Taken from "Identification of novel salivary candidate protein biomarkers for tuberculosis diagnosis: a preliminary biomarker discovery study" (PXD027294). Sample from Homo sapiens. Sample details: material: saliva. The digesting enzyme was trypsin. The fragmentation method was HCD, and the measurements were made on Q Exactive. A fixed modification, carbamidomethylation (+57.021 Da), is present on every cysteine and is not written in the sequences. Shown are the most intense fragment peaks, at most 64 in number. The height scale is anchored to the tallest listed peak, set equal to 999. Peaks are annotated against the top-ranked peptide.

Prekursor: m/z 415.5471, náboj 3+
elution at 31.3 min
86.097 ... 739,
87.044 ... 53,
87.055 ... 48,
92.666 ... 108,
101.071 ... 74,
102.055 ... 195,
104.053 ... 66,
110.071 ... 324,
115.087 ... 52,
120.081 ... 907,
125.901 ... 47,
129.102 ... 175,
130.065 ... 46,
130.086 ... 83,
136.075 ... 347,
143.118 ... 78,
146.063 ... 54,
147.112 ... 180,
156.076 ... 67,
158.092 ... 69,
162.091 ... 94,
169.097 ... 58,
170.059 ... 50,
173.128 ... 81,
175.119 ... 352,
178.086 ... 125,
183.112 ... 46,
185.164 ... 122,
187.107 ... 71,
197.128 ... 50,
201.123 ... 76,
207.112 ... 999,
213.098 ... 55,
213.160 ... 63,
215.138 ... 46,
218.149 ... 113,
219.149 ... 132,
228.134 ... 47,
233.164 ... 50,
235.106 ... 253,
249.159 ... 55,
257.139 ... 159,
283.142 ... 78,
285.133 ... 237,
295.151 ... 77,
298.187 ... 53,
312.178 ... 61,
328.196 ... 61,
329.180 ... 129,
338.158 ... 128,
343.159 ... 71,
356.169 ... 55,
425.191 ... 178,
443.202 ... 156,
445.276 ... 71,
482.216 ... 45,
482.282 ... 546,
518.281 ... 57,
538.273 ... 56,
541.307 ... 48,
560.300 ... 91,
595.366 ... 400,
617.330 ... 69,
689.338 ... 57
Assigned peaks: y1 = 147.11, y2 = 218.15, y4 = 445.28, y5 = 560.30, y6 = 689.34, b2 = 285.13, b3 = 356.17, b4 = 443.20, y1-H2O = 129.10, y1-NH3 = 130.09, y2-NH3 = 201.12, y3-H2O = 328.20, y3-NH3 = 329.18, b3-H2O = 338.16, b4-H2O = 425.19, b4-H2O^2 = 213.10, b5-H2O = 538.27, a2 = 257.14, internal DVQ = 343.16, imm(L/I) = 86.10, imm(Q) = 101.07, imm(E) = 102.06, imm(H) = 110.07, imm(F) = 120.08
Peptide candidates:
1. HFASLEDVQAK	firm
Chemical formula: C55H85N15O18; Theoretical neutral mass: 1243.6197 Da; Intensity explained: 46%; Source protein: Serpin B3 (SERPINB3, P29508); Organism: Homo sapiens; Order not shown by the fragments: H1-F2, V8-Q9